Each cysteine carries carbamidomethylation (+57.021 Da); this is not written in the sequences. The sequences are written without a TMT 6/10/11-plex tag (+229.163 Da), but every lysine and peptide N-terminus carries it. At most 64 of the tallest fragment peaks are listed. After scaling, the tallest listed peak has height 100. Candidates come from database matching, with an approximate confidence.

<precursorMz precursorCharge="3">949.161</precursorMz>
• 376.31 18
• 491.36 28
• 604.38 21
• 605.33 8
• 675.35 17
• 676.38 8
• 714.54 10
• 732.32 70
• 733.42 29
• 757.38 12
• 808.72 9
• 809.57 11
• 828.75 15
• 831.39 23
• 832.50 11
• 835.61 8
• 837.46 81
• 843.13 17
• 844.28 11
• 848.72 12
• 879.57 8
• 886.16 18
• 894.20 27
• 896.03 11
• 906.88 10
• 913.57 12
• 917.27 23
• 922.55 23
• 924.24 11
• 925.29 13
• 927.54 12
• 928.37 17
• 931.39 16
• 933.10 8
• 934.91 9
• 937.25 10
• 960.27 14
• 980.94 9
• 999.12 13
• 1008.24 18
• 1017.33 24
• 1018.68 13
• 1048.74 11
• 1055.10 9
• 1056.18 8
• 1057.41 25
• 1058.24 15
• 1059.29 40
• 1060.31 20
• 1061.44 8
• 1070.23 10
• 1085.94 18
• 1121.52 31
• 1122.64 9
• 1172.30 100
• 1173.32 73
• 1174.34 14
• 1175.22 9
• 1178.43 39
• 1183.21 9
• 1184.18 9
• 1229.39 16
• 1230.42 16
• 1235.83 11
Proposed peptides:
  MLGEDGQVIGPSQESAGEVGALDK: 99%
Elemental formula: C115[13C]8H203N29[15N]2O43S
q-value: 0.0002
Source protein: Cullin-7 (CUL7, Q14999)
Location: 81-104
Species: Homo sapiens
Order not fixed by the main ion series: M1-V8, P11-S15, G17-E18
Assignments: 376.31 -> y1, 491.36 -> y2, 604.38 -> y3, 675.35 -> y4, 732.32 -> y5, 831.39 -> y6, 1017.33 -> y8, 808.72 -> y14++, 837.46 -> y15++, 894.20 -> y16++, 1059.29 -> b8, 1172.30 -> b9, 1229.39 -> b10, 879.57 -> b15++, 1057.41 -> b19++, 1085.94 -> b20++, 1121.52 -> b21++, 1178.43 -> b22++, 1235.83 -> b23++, 960.27 -> b7 or y7, 605.33 -> y3 M+1, 676.38 -> y4 M+1, 733.42 -> y5 M+1, 832.50 -> y6 M+1, 1060.31 -> b8 M+1, 1173.32 -> b9 M+1, 1230.42 -> b10 M+1

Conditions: Sample origin: Homo sapiens. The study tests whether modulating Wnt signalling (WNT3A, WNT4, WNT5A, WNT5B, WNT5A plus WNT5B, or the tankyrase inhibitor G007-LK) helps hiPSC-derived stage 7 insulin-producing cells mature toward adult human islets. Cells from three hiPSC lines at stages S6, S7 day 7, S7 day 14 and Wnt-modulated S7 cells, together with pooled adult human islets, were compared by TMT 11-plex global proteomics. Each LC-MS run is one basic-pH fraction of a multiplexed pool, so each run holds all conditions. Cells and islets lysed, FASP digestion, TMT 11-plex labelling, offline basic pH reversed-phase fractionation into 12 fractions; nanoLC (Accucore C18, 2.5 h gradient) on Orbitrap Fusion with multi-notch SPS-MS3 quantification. Conditions of this sample: run type: fraction series; material: hiPSC-derived pancreatic endocrine cells and adult pancreatic islets (mixed in TMT pool); extract: basic pH reversed-phase peptide fraction. The protease used was trypsin. Peptides were fragmented with CID and the spectra were recorded on Orbitrap Fusion. Expect fragment mass errors of up to 0.5 m/z.